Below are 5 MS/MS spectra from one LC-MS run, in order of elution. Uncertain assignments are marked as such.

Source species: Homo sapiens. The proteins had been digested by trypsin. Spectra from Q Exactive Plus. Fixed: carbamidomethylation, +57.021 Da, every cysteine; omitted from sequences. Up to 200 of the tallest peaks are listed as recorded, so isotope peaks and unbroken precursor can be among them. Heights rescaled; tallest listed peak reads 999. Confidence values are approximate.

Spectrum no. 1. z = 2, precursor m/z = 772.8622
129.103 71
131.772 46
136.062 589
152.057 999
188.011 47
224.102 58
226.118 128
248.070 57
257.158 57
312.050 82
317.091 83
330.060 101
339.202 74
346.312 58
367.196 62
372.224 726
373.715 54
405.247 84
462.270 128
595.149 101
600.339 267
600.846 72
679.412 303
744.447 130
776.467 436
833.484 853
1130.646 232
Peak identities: 372.224 y3 +PQK; 679.412 y6 +PPL; 776.467 y7 +P; 833.484 y8 +G; 1130.646 y11 +PTV; 248.070 b2 +CS; 129.103 y1-H2O; 257.158 y2-H2O; 600.339 y12-H3PO4++; 317.091 b3-H3PO4; 595.149 b5-H2O; 226.118 int(PQ); 339.202 int(LPQ); 405.247 int(PPPL); 600.846 y12-H3PO4++ isotope
Best hit: CSS[+79.9663]PTVGPPPLPQK
Conf.: highly likely
Formula: C64H106N17O23PS

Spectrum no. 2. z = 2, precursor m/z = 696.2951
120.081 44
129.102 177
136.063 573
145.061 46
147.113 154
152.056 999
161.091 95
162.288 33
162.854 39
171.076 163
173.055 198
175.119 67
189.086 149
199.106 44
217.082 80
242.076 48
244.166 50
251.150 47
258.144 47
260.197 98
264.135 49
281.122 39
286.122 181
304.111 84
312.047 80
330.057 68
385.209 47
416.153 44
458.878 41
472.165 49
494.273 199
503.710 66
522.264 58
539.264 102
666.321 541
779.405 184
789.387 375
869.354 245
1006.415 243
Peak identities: 175.119 y1 +R; 494.273 y4 +FAT; 666.321 y6 +GD; 779.405 y7 +I; 217.082 b2 +TD; 304.111 b3 +S; 539.264 y10-H3PO4++; 189.086 a2; 120.081 immonium F
Best hit: TDSQT[+79.9663]IGDFATR
Conf.: more likely than not
Competing matches: TDS[+79.9663]QTIGDFATR (less likely)
The site of the modification is ambiguous.

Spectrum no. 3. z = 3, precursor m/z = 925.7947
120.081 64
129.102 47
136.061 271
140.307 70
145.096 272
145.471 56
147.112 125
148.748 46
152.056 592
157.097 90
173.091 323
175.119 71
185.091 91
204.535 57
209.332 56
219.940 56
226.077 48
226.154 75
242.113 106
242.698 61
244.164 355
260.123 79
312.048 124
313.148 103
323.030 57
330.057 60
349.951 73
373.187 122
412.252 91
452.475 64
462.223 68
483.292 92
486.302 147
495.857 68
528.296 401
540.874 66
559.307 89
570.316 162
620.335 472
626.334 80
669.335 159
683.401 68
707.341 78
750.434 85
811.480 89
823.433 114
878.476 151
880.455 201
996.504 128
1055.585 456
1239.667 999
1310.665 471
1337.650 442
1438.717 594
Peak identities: 147.112 y1 +K; 244.164 y2 +P; 1337.650 y12; 173.091 b2 +TA; 260.123 b3 +S; 1310.665 b13; 1438.717 b14 +Q; 129.102 y1-H2O; 226.154 y2-H2O; 412.252 y4-H3PO4; 483.292 y5-H3PO4; 570.316 y6-H3PO4; 683.401 y7-H3PO4; 1055.585 y10-H3PO4; 528.296 y10-H3PO4++; 1239.667 y12-H3PO4; 620.335 y12-H3PO4++; 242.113 b3-H2O; 313.148 b4-H2O; 145.096 a2; 157.097 int(PS-CO); 185.091 int(PS); 373.187 int(PFQ); 120.081 immonium F
Best hit: TASAETPRPSQLAQPSPFQLSAS[+79.9663]VPK
Conf.: more likely than not
Competing matches: TASAETPRPSQLAQPSPFQLS[+79.9663]ASVPK (less likely)
The site of the modification is ambiguous.

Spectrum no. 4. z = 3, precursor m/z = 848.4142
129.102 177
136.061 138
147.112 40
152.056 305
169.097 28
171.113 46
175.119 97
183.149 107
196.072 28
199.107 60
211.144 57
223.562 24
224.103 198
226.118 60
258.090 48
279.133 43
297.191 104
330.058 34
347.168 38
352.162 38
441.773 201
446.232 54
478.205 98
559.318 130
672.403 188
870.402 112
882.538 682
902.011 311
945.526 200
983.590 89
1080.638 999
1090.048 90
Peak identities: 175.119 y1 +R; 347.168 y3 +GD; 446.232 y4 +V; 559.318 y5 +L; 672.403 y6 +L; 882.538 y8 +PL; 441.773 y8++; 983.590 y9 +T; 1080.638 y10 +P; 169.097 int(PA); 171.113 int(PT-CO); 183.149 int(PL-CO); 199.107 int(PT); 211.144 int(PL); 226.118 int(PQ); 258.090 int(PC); 297.191 int(PAK)
Best hit: GSSGPQPAKPCSGAT[+79.9663]PTPLLLVGDR
Conf.: about even
Competing matches: GSSGPQPAKPCS[+79.9663]GATPTPLLLVGDR (less likely); GSS[+79.9663]GPQPAKPCSGATPTPLLLVGDR (less likely); GS[+79.9663]SGPQPAKPCSGATPTPLLLVGDR (less likely)
The site of the modification is ambiguous.

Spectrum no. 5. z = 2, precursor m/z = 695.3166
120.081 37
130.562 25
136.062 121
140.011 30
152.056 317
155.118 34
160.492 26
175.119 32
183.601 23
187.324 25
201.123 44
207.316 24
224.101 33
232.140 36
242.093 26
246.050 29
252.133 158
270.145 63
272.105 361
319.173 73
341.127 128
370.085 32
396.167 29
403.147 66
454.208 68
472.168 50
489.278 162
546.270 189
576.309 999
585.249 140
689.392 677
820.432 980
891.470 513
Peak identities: 175.119 y1 +R; 232.140 y2 +G; 319.173 y3 +S; 489.278 y5 +GL; 576.309 y6 +S; 689.392 y7 +I; 820.432 y8 +M; 891.470 y9 +A; 201.123 b2 +LS; 546.270 y11-H3PO4++; 270.145 b3-H3PO4; 370.085 int(S[+79.9663]MA)
Best hit: LSS[+79.9663]MAMISGLSGR
Conf.: almost certain
Formula: C53H97N16O21PS2